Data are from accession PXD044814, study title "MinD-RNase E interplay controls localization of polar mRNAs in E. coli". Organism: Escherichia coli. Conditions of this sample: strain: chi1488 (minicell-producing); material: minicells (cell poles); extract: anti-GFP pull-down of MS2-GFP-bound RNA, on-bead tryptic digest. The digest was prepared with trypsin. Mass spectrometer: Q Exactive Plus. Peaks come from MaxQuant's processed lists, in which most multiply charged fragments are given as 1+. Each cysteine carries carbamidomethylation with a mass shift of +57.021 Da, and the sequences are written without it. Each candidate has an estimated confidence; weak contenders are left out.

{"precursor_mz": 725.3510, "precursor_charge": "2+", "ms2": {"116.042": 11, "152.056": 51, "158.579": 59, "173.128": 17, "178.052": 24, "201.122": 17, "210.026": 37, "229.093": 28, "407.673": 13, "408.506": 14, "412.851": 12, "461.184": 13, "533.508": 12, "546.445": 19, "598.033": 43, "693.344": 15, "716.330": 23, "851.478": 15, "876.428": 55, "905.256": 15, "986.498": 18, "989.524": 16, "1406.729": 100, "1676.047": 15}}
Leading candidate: NNMTIGIGAGQMSR
ID confidence: uncertain, 60%
Fragment matches: y_9 at 876.428; b_2 at 229.093; y_10 at 989.524; b_4 at 461.184